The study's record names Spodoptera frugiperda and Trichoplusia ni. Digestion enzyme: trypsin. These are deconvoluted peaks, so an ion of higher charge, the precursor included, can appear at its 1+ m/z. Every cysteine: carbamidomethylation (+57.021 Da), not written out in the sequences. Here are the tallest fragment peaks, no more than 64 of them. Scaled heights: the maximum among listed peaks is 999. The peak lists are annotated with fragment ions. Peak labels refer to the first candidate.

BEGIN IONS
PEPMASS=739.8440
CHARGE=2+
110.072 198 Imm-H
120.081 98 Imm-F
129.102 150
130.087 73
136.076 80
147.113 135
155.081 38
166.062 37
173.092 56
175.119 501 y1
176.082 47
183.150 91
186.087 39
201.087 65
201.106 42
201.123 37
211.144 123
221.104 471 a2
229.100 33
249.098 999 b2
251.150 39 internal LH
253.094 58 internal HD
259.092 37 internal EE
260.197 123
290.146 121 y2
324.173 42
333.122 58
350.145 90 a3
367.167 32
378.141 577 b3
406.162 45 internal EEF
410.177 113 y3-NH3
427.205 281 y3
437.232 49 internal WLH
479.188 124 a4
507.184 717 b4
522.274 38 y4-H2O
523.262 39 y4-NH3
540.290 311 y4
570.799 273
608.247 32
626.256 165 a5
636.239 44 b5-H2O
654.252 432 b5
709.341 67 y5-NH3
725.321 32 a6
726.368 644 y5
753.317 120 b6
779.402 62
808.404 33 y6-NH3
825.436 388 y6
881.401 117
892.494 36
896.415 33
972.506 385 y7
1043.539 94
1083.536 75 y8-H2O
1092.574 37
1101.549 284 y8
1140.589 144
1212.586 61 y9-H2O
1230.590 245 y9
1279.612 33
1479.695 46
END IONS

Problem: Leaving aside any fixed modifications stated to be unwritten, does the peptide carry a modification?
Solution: Yes, record cyclisation to pyroglutamate on the N-terminus.

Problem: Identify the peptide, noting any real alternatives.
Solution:
1. (-17.03)-QHEEFVWLHDR: 0.99

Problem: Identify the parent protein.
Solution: Sorting nexin-6 isoform X1 (LOC118280197, A0A9R0F2C1, Spodoptera frugiperda), residues 94 to 104 (shared; other genes: 2).

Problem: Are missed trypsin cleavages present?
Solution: It has none.